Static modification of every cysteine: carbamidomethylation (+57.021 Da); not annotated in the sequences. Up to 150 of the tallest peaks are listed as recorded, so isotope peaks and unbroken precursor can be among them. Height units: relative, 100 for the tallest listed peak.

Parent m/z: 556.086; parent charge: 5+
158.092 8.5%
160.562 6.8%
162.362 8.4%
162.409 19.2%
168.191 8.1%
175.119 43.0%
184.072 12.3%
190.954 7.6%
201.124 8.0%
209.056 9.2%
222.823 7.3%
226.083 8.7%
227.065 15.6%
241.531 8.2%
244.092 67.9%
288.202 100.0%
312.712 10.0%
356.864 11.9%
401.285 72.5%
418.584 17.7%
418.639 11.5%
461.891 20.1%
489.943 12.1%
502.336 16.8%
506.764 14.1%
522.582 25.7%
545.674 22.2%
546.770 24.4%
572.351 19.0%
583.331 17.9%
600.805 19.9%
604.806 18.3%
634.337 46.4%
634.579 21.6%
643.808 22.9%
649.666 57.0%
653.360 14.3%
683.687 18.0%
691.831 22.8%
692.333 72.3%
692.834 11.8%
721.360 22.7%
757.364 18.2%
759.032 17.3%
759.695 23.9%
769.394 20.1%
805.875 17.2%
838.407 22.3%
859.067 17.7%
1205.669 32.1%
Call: DQVEKESDLQHYVPHLQNNTILR (90%)
Elemental formula: C120H190N36O40
Bonds covered: 7 of 22
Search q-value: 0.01
Measured neutral mass: 2775.394 Da
Stretches of unproven order: D1-Q2, V3-H11, Y12-V13, P14-N19
Explained peaks: y1 +R = 175.119, y2 +L = 288.202, y3 +I = 401.285, y4 +T = 502.336, y10 = 1205.669, y12^3 +YV = 489.943, b2 +DQ = 244.092, b19^3 = 759.032, y1-17 = 158.092, b2-18 = 226.083, b2-17 = 227.065

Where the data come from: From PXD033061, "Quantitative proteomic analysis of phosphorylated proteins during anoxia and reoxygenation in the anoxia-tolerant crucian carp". Sample from Carassius carassius. The study asks how protein phosphorylation in the brain and liver of the anoxia-tolerant crucian carp changes during anoxia and reoxygenation. Fish were kept 5 days in normoxia, 5 days in anoxia, or 5 days in anoxia followed by 1 day of reoxygenation, and phosphopeptides were quantified label-free. This deposit holds only brain runs. Experimental condition: material: brain; extract: phosphopeptides (TiO2 enrichment). Digest: trypsin. Spectrometer: Q Exactive.